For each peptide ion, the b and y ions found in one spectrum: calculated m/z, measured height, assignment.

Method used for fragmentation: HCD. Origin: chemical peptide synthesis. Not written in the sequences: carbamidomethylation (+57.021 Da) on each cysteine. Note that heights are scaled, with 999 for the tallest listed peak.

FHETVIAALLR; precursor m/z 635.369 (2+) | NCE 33
175.12 233 y1
285.13 815 b2
414.18 261 b3
472.32 34 y4
515.22 31 b4
543.36 132 y5
561.84 286 y10^2
614.29 58 b5
656.45 255 y6
755.51 112 y7
856.56 524 y8
985.60 999 y9

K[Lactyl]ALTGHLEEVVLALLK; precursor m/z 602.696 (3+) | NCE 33
147.11 764 y1
187.14 112 y3^2
260.20 808 y2
272.16 934 b2
340.69 675 b6^2
373.28 324 y3
385.24 551 b3
397.23 153 b7^2
444.32 436 y4
461.75 260 b8^2
486.29 79 b4
526.27 646 b9^2
543.31 193 b5
557.40 448 y5
575.81 788 b10^2
625.34 267 b11^2
632.39 289 y11^2
656.47 527 y6
660.90 202 y12^2
680.37 552 b6
711.42 405 y13^2
755.54 242 y7
767.96 999 y14^2
793.46 94 b7
803.48 692 y15^2
884.58 479 y8
922.50 126 b8
1013.62 819 y9
1051.54 377 b9
1126.71 576 y10
1150.61 410 b10
1249.68 313 b11
1263.77 69 y11
1320.79 61 y12
1433.80 57 b13

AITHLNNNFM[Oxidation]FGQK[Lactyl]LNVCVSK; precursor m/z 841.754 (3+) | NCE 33
147.11 365 y1
185.13 118 b2
234.14 728 y2
333.21 305 y3
423.24 286 b4
439.73 177 b8^2
513.26 268 b9^2
536.32 376 b5
586.78 86 b10^2
650.36 249 b6
764.40 271 b7
852.91 157 b14^2
878.45 999 b8
1025.52 574 b9
1172.55 386 b10
1204.64 188 y10
1319.62 89 b11
1376.64 102 b12
1504.70 173 b13

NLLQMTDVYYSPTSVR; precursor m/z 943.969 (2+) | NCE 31
175.12 475 y1
228.13 999 b2
341.22 477 b3
361.22 113 y3
469.28 133 b4
559.32 400 y5
600.32 13 b5
644.31 84 y11^2
646.35 361 y6
709.83 24 y12^2
809.42 414 y7
816.39 98 b7
886.95 13 y15^2
915.46 21 b8
972.48 512 y8
1071.55 222 y9
1186.57 153 y10
1287.62 458 y11
1418.66 391 y12
1546.72 324 y13
1659.80 96 y14

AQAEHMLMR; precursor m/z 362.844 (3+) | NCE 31
175.12 231 y1
200.10 225 b2
210.13 2 y3^2
271.14 18 b3
275.65 13 y4^2
306.16 208 y2
334.64 5 b6^2
344.18 999 y5^2
408.70 148 y6^2
419.24 409 y3
444.21 632 y7^2
508.24 38 y8^2
537.24 18 b5
550.28 619 y4
668.28 2 b6
687.34 264 y5
816.39 76 y6
887.42 10 y7

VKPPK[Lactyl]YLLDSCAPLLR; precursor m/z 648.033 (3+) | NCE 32
175.12 999 y1
201.15 14 y3^2
228.17 310 b2
249.67 91 y4^2
285.19 21 y5^2
288.20 14 y2
311.70 20 b5^2
393.23 509 b6^2
401.29 122 y3
498.34 849 y4
569.38 687 y5
622.39 64 b5
722.88 34 b12^2
785.46 167 b6
898.54 68 b7
931.47 7 y8
1011.62 112 b8
1044.55 36 y9
1126.65 8 b9
1213.68 8 b10
1320.70 19 y11

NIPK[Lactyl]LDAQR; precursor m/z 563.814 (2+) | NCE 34
175.12 179 y1
228.13 113 b2
374.21 149 y3
450.25 633 y7^2
489.24 60 y4
602.33 230 y5
802.44 141 y6
899.49 999 y7

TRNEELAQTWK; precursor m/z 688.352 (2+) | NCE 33
147.11 556 y1
258.16 56 b2
333.19 709 y2
372.19 71 b6^2
372.20 71 b3
407.71 148 b7^2
434.24 372 y3
471.74 62 b8^2
501.24 119 b4
522.26 142 b9^2
562.30 110 y4
630.28 350 b5
633.34 148 y5
637.83 35 y10^2
743.37 415 b6
746.42 86 y6
814.41 647 b7
875.46 85 y7
942.46 773 b8
1043.51 999 b9
1118.55 95 y9
1229.59 337 b10